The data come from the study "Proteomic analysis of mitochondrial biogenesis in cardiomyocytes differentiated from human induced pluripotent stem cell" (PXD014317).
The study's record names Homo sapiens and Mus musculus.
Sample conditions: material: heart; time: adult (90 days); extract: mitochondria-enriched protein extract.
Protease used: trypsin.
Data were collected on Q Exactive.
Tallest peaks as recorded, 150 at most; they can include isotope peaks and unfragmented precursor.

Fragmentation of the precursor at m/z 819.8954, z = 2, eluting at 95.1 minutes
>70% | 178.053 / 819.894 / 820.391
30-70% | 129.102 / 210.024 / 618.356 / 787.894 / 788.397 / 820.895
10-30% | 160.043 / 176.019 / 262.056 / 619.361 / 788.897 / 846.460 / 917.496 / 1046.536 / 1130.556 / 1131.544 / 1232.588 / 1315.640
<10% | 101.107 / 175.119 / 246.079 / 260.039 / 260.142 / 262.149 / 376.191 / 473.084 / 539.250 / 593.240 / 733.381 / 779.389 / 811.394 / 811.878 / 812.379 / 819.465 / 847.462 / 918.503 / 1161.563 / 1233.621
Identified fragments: 101.107 = a1 | 175.119 = y1 | 260.142 = b2 | 262.149 = y2 | 593.240 = b5 | 618.356 = y6 | 619.361 = y6+i | 733.381 = y7 | 787.894 = precursor-CH4SO(2+) | 788.397 = precursor-CH4SO(2+)+i | 788.897 = precursor-CH4SO(2+)+2i | 811.394 = precursor-NH3(2+) | 819.894 = precursor(2+) | 820.391 = precursor(2+)+i | 820.895 = precursor(2+)+2i | 846.460 = y8 | 847.462 = y8+i | 917.496 = y9 | 918.503 = y9+i | 1046.536 = y10 | 1161.563 = y11 | 1232.588 = y12 | 1315.640 = y13-CH4SO
Peptide matches: {"KMM(ox)ADEALDSGLVSR": "90%", "KM(ox)MADEALDSGLVSR": "10%"}
Mass error: +0.6 ppm | Share of listed intensity explained: 64% | Bond coverage: 10 of 14 | Protein: Delta(3,5)-Delta(2,4)-dienoyl-CoA isomerase, mitochondrial (Ech1, O35459) | Location: 230-244 | Organism: Mus musculus | Precursor neutral mass: 1637.776 Da